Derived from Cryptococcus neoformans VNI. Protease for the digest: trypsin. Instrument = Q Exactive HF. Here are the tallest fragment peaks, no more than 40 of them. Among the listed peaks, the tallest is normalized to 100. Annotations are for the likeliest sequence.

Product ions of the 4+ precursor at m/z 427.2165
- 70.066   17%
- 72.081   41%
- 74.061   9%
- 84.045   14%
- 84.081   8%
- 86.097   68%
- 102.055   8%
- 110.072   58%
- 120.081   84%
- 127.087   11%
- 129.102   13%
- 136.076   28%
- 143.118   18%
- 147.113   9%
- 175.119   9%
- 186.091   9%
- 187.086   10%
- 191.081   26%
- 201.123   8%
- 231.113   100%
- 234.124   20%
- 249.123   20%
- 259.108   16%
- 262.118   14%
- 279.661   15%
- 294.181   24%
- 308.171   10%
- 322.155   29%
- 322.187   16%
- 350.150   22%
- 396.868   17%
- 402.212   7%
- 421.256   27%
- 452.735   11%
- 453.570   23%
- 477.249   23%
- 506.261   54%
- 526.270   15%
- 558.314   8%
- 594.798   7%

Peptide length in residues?
15 amino acid residues.

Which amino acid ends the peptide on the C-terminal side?
Arginine (R).

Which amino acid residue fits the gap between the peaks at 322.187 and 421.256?
Observed 99.069, residue mass 99.068, matched to valine (V).

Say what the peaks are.
y(1)+ +R (175.119) | y(2)+ +F (322.187) | y(3)+ +V (421.256) | y(4)+ +H (558.314) | y(4)++ (279.661) | y(7)++ +GST (402.212) | y(8)++ +T (452.735) | y(9)++ +F (526.270) | y(10)++ +H (594.798) | y(10)+++ (396.868) | y(12)+++ +GL (453.570) | y(13)+++ +A (477.249) | b(2)-H2O+ (259.108) | a(1)+ (102.055) | a(2)+ (249.123) | int(GLH) (308.171) | Imm-V (72.081) | Imm-T (74.061) | Imm-E-H2O (84.045) | Imm-L/I (86.097) | Imm-H (110.072) | Imm-F (120.081)

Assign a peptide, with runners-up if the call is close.
EFAGLHFTGSTHVFR
Match confidence: 0.99
Competing matches: none found